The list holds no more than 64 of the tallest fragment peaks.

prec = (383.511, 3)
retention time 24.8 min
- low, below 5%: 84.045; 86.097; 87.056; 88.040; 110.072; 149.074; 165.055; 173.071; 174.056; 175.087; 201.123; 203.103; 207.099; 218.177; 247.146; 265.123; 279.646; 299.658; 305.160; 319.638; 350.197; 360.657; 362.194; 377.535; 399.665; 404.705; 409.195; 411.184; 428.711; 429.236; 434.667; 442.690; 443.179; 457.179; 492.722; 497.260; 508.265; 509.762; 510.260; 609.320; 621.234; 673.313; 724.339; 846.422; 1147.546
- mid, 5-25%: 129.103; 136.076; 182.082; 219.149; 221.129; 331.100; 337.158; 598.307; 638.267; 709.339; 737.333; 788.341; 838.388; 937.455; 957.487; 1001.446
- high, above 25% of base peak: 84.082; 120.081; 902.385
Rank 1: FVNDDRHVM(+15.99)
Chance of being right: 0.99
Alternative assignments: nothing close
Modified residues: oxidation on M9
Formula: C48H73N15O16S
Monoisotopic mass: 1147.5080 Da
Matched intensity: 52%
Protein match: Interleukin enhancer-binding factor 3 (ILF3, Q12906)
Taxon: Homo sapiens
Precursor neutral mass: 1147.511 Da
Order not shown by the fragments: R6-H7, V8-M9
Fragment matches:
- imm(F), 120.081
- y7, 902.385
- a2, 219.149
- y8, 1001.446
- y7-64, 838.388
- y8-64, 937.455
- y5(2+), 337.158
- y6, 788.341
- imm(H), 110.072
- y2, 265.123
- y7-17(2+), 443.179
- y5-64(2+), 305.160
- y6-64, 724.339
- y5, 673.313
- b2, 247.146
- y2-64, 201.123
- imm(N), 87.056
- internal DRH, 409.195
- y7-18(2+), 442.690
- imm(D), 88.040
- internal DRHV, 508.265
- y4(2+), 279.646

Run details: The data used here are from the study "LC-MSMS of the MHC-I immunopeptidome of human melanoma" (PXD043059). This one is from Homo sapiens. Conditions of this sample: extract: MHC class I immunoprecipitated peptides. Data were acquired on peptides that had not been treated with a protease. Instrument: orbitrap.